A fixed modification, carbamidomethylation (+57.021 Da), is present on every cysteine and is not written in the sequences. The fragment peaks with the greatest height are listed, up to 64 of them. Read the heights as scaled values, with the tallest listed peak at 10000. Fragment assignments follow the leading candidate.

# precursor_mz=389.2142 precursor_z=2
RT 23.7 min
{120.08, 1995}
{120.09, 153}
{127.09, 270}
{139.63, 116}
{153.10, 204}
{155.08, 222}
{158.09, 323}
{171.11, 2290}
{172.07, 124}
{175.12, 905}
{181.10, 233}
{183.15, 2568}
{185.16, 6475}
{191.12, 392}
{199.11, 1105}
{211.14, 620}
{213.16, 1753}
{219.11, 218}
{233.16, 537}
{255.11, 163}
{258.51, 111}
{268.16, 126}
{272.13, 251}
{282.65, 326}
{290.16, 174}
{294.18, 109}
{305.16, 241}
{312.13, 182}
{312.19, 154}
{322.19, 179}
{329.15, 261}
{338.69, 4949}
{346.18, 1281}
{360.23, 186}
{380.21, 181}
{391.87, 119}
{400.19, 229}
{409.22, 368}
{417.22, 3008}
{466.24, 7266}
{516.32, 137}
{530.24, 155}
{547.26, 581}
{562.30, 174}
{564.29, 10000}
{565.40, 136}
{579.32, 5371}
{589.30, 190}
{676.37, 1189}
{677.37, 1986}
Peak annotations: 175.12 -> y1 | 322.19 -> y2 | 409.22 -> y3 | 466.24 -> y4 | 579.32 -> y5 | 290.16 -> y5 2+ | 676.37 -> y6 | 338.69 -> y6 2+ | 199.11 -> b2 | 312.19 -> b3 | 158.09 -> y1-NH3 | 305.16 -> y2-NH3 | 562.30 -> y5-NH3 | 181.10 -> b2-H2O | 294.18 -> b3-H2O | 171.11 -> a2 | 183.15 -> internal PI-CO | 211.14 -> internal PI | 268.16 -> internal PIG | 120.08 -> F immonium
Rank 1: TPIGSFR
Estimated probability: 90%
PTMs: none
Formula: C35H56N10O10
Calculated monoisotopic mass: 776.4181 Da
Mass error: -5.4 ppm
Matched intensity: 50%
Backbone bonds with an ion: 6 of 6
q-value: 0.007
From protein: Acetyl-CoA acetyltransferase homolog, mitochondrial (kat-1, Q22100)
Position in protein: 32-38
Organism: Caenorhabditis elegans
Measured neutral mass: 776.414 Da
Order taken from the database: none

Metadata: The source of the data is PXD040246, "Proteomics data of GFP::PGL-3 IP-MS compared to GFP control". The specimen is from Caenorhabditis elegans. Sample conditions: material: embryos; treatment: heat stress (26 °C); extract: GFP-Trap immunoprecipitation. Cleavage enzyme: trypsin. Which instrument and fragmentation? Orbitrap Exploris 480 and HCD.